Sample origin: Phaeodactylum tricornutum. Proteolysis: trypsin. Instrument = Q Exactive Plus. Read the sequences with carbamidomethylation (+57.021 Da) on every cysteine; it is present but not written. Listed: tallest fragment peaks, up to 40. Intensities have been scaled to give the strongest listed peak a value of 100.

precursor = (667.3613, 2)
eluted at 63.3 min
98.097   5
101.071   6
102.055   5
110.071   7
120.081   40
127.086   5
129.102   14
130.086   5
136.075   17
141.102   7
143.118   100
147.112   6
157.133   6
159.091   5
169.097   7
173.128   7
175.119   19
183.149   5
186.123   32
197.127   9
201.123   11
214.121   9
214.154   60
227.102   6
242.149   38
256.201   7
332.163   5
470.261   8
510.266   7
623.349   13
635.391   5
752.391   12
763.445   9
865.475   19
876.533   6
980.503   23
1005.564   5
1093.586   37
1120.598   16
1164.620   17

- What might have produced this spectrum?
  NVDEIQSFLLR (confidence 0.99)

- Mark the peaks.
  120.081 → Imm-F
186.123 → a2
175.119 → y1
1120.598 → y9
214.121 → b2
763.445 → y6
876.533 → y7
101.071 → Imm-Q
635.391 → y5
1005.564 → y8
102.055 → Imm-E

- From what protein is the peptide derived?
  WW domain-containing protein (PHATRDRAFT_49065, B7G9D5), residues 1250 to 1260.

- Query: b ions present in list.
  b2.